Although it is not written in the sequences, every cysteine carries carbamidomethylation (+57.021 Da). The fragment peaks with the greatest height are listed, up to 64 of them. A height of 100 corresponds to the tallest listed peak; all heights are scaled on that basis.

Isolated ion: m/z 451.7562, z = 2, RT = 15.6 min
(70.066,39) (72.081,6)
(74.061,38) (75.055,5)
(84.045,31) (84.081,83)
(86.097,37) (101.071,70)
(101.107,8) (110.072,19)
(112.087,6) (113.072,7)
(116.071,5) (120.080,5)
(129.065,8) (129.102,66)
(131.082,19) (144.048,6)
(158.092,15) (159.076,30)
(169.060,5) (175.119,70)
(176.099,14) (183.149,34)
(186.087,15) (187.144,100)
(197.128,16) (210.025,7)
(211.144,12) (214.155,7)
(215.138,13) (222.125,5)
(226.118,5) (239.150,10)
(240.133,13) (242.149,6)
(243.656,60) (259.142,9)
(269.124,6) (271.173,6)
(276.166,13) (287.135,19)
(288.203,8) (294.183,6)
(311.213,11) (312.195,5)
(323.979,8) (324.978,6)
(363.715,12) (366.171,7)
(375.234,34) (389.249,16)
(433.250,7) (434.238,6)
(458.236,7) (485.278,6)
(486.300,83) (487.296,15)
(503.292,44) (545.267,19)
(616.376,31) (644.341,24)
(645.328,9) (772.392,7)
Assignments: 175.119 y1 +R, 288.203 y2 +I, 375.234 y3 +S, 503.292 y4 +Q, 616.376 y5 +L, 159.076 b2 +TG, 287.135 b3 +Q, 158.092 y1-NH3, 271.173 y2-NH3, 485.278 y4-H2O, 363.715 y6-H2O++, 269.124 b3-H2O, 74.061 a1, 131.082 a2, 259.142 a3, 84.045 imm(Q-NH3), 86.097 imm(L/I), 101.071 imm(Q), 112.087 imm(R-NH3)
Proposed sequence: TGQLQSIR (0.99)
Chemical formula: C37H67N13O13; Calculated monoisotopic mass: 901.4981 Da; Error: -0.3 ppm; Bonds covered: 6 of 7; Neutral mass: 901.498 Da; Stretches of unproven order: T1-G2

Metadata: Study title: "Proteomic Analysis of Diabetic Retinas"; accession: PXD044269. Source organism: Mus musculus. The study asks how diabetes changes the retinal proteome and O-glycoproteome in mice. Retinas from streptozotocin-induced diabetic and vehicle-treated control mice were taken 12 weeks after injection and analysed by global GeLC-MS/MS proteomics, with a separate O-glycan enriched workflow. Conditions of this sample: strain: C57BL/6J; material: retina; extract: global proteome (no glycan enrichment). Digestion enzyme: trypsin. Instrument used: LTQ Orbitrap Velos. Fragmentation used: HCD.